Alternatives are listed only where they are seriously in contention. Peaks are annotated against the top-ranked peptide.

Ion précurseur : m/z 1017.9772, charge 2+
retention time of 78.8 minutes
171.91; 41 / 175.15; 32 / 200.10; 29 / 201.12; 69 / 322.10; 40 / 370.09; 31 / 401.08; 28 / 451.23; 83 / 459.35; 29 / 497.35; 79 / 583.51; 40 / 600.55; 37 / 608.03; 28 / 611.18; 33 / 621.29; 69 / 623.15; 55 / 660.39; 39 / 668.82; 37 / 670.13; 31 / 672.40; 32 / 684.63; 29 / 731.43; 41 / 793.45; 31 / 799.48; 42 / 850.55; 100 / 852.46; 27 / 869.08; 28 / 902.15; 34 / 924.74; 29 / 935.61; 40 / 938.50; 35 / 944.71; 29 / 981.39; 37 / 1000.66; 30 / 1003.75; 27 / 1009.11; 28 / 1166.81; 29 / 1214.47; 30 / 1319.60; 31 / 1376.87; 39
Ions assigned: 175.15 -> y1, 201.12 -> b2, 451.23 -> y3, 583.51 -> y11^2, 621.29 -> y5, 660.39 -> y13^2, 793.45 -> y7, 850.55 -> y8, 852.46 -> b9-18 or y17-18^2, 1009.11 -> precursor-18^2, 1319.60 -> y13
Candidate peptides:
* VTIDDDGPGFPAGGDGLFER, 90%
Monoisotopic mass: 2033.9330 Da | Precursor mass error: +3.3 ppm | Bonds covered: 8 of 19 | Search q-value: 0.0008 | Residues the ladder does not order: V1-T2, I3-G7, P8-G9, F10-A12, G14-D15, G16-L17, F18-E19

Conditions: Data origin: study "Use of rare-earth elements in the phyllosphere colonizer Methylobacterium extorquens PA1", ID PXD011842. The biological source of the sample is Methylorubrum extorquens PA1. Sample conditions: strain: PA1; material: bacterial cells. Digestion of the proteins employed trypsin. The measurements used Orbitrap Fusion as the mass spectrometer and HCD for fragmentation. Fragments were measured at unit resolution, so match them within 0.5 m/z.